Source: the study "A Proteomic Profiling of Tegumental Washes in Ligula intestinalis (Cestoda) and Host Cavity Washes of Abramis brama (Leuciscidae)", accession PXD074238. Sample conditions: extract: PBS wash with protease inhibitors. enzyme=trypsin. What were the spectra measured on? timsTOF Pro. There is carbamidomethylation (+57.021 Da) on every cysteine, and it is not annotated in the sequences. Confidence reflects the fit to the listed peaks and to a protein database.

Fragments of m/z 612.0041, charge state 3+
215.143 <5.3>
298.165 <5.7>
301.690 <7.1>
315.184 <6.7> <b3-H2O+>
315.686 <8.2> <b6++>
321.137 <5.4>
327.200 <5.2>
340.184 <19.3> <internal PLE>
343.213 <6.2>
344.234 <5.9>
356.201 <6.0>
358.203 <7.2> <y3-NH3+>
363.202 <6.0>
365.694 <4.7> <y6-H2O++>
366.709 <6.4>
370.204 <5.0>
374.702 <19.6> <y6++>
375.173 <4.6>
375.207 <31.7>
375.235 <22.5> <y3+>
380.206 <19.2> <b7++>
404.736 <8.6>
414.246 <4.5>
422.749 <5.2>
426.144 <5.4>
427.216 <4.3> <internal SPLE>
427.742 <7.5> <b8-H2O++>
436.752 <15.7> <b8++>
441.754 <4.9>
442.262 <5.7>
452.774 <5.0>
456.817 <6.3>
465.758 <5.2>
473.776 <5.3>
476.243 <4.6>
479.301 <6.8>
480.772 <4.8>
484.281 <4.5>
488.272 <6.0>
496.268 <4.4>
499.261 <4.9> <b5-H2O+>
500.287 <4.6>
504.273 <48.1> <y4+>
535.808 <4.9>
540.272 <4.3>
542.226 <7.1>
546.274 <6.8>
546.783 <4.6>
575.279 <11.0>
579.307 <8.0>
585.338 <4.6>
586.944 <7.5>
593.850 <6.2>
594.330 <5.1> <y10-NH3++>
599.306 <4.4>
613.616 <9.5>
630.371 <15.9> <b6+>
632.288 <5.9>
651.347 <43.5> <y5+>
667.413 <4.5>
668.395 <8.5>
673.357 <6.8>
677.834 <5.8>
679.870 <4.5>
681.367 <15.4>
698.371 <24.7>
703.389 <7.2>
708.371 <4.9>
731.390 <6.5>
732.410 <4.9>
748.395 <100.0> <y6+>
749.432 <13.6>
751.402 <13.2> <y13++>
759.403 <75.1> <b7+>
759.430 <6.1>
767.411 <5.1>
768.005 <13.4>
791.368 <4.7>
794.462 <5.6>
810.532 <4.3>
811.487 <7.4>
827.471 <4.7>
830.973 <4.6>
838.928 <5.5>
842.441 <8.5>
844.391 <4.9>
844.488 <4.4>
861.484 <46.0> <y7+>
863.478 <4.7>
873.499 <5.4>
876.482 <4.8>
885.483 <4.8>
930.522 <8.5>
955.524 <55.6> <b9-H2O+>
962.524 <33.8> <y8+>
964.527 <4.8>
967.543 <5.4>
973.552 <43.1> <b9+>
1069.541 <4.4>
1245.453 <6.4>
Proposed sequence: FKGSPLEITLPFELSR
ID confidence: 99%
Bonds covered: 9 of 15
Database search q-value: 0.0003
Precursor neutral mass: 1832.990 Da
Stretches of unproven order: F1-G3, S4-L6, L14-R16